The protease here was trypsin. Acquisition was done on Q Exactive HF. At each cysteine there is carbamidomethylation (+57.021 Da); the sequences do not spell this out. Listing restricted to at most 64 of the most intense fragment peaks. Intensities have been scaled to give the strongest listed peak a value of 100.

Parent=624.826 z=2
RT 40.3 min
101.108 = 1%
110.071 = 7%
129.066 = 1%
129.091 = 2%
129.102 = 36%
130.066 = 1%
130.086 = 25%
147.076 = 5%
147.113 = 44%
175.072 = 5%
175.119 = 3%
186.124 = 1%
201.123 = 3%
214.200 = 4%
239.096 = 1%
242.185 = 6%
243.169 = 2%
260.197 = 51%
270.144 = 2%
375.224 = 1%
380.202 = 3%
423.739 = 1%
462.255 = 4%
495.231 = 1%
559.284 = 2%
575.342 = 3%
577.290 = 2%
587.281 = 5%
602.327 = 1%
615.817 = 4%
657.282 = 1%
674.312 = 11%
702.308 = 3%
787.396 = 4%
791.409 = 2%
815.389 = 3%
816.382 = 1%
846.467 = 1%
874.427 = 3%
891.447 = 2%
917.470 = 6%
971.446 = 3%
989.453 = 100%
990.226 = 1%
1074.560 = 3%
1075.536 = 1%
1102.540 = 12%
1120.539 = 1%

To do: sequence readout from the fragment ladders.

The precursor m/z of 624.826 at charge 2+ translates to a neutral mass of 1247.637 Da.

y series (read from the C-terminus; start 19.018, water plus a proton):
y1 147.113: +128.095 = K
y2 260.197: +113.084 = L/I
y3 375.224: +115.027 = D
y4 462.255: +87.031 = S
y5 575.342: +113.087 = L/I
y7 846.467: +271.125 = a mass that would fit D + R
The last y ion falls 402.18 short of MH+, which corresponds to an unassigned stretch

b ladder, read from the N-terminal end, beginning with a proton (1.007):
b2 175.072: +174.065 = maybe S + S
b 559.284: +384.212 = an unassigned stretch
b 674.312: +115.028 = D
b 787.396: +113.084 = L/I
b 874.427: +87.031 = S
b 989.453: +115.026 = D
b 1102.540: +113.087 = L/I
What is left from the last b ion to MH+ less water: 128.09 = K

From b 175.072, y 846.467 and the neutral mass: 228.11 = a mass that would fit D + L/I, or E + V, or M + P
From b 559.284, y 846.467 and the neutral mass: 156.10 = R

Result: {174.065}{228.11}RDLSDLK, incomplete where a mass is shown. Mass does not tell L from I, so L stands for either.

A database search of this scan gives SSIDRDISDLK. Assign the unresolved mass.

The gap of 174.065 is SS, calculated 174.064.
The gap of 228.11 is ID, calculated 228.111.
Calculated mass 1247.636 Da; observed 1247.637 Da.

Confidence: secure, 99%
Assignments: 147.11 is y1 | 260.20 is y2 | 375.22 is y3 | 462.26 is y4 | 575.34 is y5 | 846.47 is y7 | 423.74 is y7^2 | 175.07 is b2 | 559.28 is b5 | 674.31 is b6 | 787.40 is b7 | 874.43 is b8 | 989.45 is b9 | 495.23 is b9^2 | 1102.54 is b10 | 129.10 is y1-H2O | 130.09 is y1-NH3 | 242.19 is y2-H2O | 243.17 is y2-NH3 | 270.14 is b3-H2O | 657.28 is b6-NH3 | 971.45 is b9-H2O | 147.08 is a2 | 615.82 is precursor-H2O^2 | 201.12 is internal-SI | 101.11 is immonium K